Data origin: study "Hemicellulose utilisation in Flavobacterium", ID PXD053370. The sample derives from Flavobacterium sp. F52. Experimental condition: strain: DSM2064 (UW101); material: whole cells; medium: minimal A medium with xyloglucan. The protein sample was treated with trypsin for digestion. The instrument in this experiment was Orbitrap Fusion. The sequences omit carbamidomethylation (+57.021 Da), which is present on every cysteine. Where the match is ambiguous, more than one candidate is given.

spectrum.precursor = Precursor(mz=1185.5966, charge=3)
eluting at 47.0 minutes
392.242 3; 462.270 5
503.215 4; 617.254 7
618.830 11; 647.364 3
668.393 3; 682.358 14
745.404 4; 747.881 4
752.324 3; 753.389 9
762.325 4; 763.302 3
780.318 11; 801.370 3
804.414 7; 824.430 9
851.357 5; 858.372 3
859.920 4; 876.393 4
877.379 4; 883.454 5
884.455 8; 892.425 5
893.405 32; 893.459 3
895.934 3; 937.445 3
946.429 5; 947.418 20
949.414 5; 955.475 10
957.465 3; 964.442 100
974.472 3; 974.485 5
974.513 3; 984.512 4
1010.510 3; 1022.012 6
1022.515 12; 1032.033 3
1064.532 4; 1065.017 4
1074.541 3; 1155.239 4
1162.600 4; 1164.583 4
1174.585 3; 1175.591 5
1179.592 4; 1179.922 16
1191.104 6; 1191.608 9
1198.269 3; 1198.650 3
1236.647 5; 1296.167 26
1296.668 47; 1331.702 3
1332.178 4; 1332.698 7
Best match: EEIMNYLAPLGPVYQAGTLSGNPLAMAAGYAMLK
Match confidence: 0.99
PTMs: none | Elemental formula: C160H252N38O47S3 | Monoisotopic mass: 3553.7659 Da | Error: +0.6 ppm | Matched intensity: 76% | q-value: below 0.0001 | Order taken from the database: E1-M4, P9-L10, P12-V13, Y14-A16, G17-T18, S20-N22, P23-A25, G29-Y30, A31-K34
What each peak is: 964.442 [b8] | 1296.668 [y26²⁺ isotope] | 893.405 [b7] | 1296.167 [y26²⁺] | 947.418 [b8-NH3] | 1179.922 [precursor-NH3³⁺] | 682.358 [y6] | 780.318 [b6] | 618.830 [y12²⁺] | 955.475 [y9] | 824.430 [y8] | 1191.608 [y24²⁺ isotope] | 753.389 [y7] | 804.414 [y16²⁺] | 617.254 [b5] | 1191.104 [y24²⁺] | 974.485 [y20-NH3²⁺] | 946.429 [b8-H2O] | 1236.647 [y12] | 462.270 [y4] | 1175.591 [b10 isotope] | 883.454 [y18²⁺] | 503.215 [b4] | 1064.532 [y21²⁺] | 747.881 [y15²⁺] | 762.325 [b6-H2O] | 1162.600 [y23²⁺] | 876.393 [b7-NH3] | 1179.592 [precursor-H2O³⁺] | 1331.702 [y27²⁺] | 763.302 [b6-NH3] | 1174.585 [b10] | 752.324 [a6]